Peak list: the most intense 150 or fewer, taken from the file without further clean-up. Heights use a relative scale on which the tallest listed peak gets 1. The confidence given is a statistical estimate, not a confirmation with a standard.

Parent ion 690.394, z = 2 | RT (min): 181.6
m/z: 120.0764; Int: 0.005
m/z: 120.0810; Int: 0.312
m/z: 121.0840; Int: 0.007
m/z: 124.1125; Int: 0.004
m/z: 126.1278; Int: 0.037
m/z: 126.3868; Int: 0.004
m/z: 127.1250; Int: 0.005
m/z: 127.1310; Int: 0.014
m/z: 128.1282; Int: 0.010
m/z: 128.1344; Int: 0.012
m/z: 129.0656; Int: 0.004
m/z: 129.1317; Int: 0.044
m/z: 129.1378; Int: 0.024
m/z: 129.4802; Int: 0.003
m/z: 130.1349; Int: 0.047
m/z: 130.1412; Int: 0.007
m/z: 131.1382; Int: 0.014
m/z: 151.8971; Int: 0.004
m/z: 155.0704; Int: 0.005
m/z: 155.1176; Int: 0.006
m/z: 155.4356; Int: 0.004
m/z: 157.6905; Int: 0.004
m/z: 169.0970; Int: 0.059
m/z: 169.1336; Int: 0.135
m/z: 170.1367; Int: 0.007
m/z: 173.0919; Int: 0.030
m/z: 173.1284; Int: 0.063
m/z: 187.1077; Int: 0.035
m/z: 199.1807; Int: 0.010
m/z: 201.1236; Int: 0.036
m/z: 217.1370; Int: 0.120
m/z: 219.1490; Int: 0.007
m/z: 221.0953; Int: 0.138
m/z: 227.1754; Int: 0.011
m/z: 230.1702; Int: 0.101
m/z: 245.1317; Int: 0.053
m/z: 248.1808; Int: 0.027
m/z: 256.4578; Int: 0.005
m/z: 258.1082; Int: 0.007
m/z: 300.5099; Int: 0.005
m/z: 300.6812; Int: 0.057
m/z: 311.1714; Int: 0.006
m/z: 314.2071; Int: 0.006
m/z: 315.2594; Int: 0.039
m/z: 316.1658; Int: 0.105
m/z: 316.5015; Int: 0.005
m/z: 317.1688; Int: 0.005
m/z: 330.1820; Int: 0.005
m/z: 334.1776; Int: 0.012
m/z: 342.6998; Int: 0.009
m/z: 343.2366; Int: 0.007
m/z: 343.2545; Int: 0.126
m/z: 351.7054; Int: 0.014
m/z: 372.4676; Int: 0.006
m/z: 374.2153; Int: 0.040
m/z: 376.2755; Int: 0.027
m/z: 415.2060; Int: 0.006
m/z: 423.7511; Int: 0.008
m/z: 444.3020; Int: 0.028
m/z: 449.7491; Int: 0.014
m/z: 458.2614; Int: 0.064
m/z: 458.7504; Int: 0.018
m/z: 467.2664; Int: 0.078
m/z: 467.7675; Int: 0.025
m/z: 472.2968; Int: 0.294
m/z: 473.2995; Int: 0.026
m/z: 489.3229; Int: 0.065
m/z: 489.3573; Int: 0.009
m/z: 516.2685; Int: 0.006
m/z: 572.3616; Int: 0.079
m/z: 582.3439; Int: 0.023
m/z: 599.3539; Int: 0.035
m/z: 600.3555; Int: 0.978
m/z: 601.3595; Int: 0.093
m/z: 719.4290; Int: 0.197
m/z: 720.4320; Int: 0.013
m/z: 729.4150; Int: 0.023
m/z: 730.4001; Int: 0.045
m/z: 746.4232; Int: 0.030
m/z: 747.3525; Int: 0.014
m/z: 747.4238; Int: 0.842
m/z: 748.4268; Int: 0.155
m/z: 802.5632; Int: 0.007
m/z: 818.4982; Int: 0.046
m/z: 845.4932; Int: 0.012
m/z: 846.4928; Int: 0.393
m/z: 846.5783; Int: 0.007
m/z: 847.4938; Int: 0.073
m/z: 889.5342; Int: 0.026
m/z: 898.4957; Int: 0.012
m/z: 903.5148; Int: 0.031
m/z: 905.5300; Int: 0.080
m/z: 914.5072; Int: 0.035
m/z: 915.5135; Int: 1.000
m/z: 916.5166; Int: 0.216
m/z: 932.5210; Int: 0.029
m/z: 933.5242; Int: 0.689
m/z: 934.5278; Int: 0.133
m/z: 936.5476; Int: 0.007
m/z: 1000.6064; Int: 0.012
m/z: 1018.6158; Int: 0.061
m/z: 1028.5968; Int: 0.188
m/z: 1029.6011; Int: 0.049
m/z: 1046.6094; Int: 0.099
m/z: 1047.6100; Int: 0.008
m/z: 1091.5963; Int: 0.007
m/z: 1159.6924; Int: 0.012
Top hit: (+229.16)-LEQFVSILMA
Confidence in the match: 99%
Share of listed intensity explained: 87%
Cleavages seen: 8 of 9
Taxon: Homo sapiens
Cleavage: one end was not made by the enzyme
Order taken from the database: M9-A10
Annotated peaks:
imm(F) 120.0810
imm(F) iso1 121.0840
reporter ion 126.1278
reporter ion 127.1250
reporter ion 127.1310
reporter ion 128.1282
reporter ion 128.1344
reporter ion 129.1317
reporter ion 129.1378
reporter ion 130.1349
reporter ion 130.1412
reporter ion 131.1382
int. VS-H2O 169.0970
int. SI-CO 173.1284
int. VS 187.1077
int. IL-CO 199.1807
int. SI 201.1236
int. LM-CO 217.1370
y2+ 221.0953
int. IL 227.1754
tag ion 230.1702
int. LM 245.1317
int. EQ 258.1082
int. SIL 314.2071
a1+ 315.2594
y3+ 334.1776
b1+ 343.2545
a2+ 444.3020
b2+ 472.2968
b2+ iso1 473.2995
a3+ 572.3616
b3-H2O+ 582.3439
b3+ 600.3555
b3+ iso1 601.3595
a4+ 719.4290
a4+ iso1 720.4320
b4-H2O+ 729.4150
b4-NH3+ 730.4001
b4+ 747.4238
b4+ iso1 748.4268
a5+ 818.4982
b5+ 846.4928
b5+ iso1 847.4938
a6+ 905.5300
b6-H2O+ 915.5135
b6-H2O+ iso1 916.5166
b6+ 933.5242
b6+ iso1 934.5278
a7+ 1018.6158
b7-H2O+ 1028.5968
b7-H2O+ iso1 1029.6011
b7+ 1046.6094
b7+ iso1 1047.6100
b8+ 1159.6924

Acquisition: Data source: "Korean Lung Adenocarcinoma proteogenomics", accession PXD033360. The material is from Homo sapiens. The sample: material: lung tissue; clinical group: never-smoker lung adenocarcinoma without EGFR or ALK alteration; extract: tryptic peptides, high-pH reversed-phase fraction, global proteome; fraction: 4. Proteins were subjected to digestion with trypsin. Tandem mass spectra were obtained on Q Exactive by means of HCD fragmentation.